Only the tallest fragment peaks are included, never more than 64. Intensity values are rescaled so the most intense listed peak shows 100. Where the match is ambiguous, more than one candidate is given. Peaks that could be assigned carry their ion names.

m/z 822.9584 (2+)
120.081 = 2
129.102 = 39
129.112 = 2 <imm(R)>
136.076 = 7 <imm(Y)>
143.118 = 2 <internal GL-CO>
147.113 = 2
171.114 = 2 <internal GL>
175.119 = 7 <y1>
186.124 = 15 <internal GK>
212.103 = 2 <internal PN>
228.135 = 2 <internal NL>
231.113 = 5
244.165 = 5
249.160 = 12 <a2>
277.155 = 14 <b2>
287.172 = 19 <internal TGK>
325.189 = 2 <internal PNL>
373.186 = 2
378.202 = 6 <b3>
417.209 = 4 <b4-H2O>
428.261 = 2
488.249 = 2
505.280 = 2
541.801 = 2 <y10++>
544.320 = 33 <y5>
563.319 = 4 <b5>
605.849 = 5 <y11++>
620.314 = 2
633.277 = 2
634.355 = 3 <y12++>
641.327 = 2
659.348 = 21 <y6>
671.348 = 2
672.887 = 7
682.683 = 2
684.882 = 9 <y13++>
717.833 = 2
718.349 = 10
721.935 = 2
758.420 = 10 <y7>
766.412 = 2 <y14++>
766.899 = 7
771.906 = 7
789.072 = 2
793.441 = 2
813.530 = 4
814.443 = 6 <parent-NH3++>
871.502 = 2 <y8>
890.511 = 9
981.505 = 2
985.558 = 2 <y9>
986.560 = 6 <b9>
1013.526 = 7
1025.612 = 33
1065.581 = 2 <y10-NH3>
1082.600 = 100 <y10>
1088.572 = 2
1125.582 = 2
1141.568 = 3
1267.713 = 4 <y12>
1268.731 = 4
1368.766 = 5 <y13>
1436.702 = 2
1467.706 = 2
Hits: {"LYTGKPNLVN[Deamidated]GLQAR": "99%"}
Mods: deamidation on N10
Formula: C73H121N21O22
Monoisotopic mass: 1643.8995 Da
Error: +1.7 ppm
Share of listed intensity explained: 64%
Bonds covered: 11 of 14
Source protein: Ergosterol biosynthetic protein 28 homolog (ERG28, Q9UKR5)
Position in protein: 37-51
Observed mass: 1643.902 Da

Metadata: The origin of the sample is Homo sapiens. Experimental condition: run type: fraction series; strain: MHCC97H; material: cells; health: hepatocellular carcinoma; method: Q Exactive, data-dependent LC-MS/MS; fraction: fraction 9. For these spectra the fragmentation method was HCD.